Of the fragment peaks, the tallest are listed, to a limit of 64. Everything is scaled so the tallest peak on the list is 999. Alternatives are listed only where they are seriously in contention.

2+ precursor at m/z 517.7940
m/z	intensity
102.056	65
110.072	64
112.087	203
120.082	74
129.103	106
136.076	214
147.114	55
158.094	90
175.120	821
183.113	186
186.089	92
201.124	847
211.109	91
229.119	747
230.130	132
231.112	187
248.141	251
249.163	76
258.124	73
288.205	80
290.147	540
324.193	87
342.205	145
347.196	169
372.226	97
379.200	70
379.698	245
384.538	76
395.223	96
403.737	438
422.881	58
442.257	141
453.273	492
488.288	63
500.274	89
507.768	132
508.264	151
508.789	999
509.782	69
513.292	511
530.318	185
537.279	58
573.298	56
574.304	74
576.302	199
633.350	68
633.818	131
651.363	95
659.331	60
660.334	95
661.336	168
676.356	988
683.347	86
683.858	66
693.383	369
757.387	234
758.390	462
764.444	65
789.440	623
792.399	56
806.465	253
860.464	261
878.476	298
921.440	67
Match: EVIYAQRR (99%)
Modifications: none | Bond coverage: 6 of 7 | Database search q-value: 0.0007
Ions assigned: [(102.056, "a1"), (112.087, "R-NH3 immonium"), (136.076, "Y immonium"), (158.094, "y1-NH3"), (175.120, "y1"), (201.124, "a2"), (211.109, "b2-H2O"), (229.119, "b2"), (324.193, "b3-H2O"), (342.205, "b3"), (347.196, "y5++"), (395.223, "y6-NH3++"), (403.737, "y6++"), (442.257, "y3-NH3"), (453.273, "y7++"), (508.789, "p-H2O++"), (513.292, "y4-NH3"), (530.318, "y4"), (576.302, "b5"), (676.356, "y5-NH3"), (693.383, "y5"), (789.440, "y6-NH3"), (806.465, "y6"), (860.464, "b7")]
Apparently also in the isolation window: QFPSGGSPQK/2 at m/z 516.76, with y1 147.114, y3 372.226, y6 573.298, y7 660.334, y8 757.387

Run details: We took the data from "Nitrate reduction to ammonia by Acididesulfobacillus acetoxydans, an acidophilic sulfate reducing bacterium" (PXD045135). The origin of the sample is Acididesulfobacillus acetoxydans. Recorded for this sample: strain: DSM 29876; material: cells; medium: anoxic basal medium with glycerol and yeast extract; time: mid-exponential phase; treatment: nitrate as electron acceptor (20 mM nitrate). Proteins were digested with trypsin. Measured on Orbitrap Exploris 480 (HCD).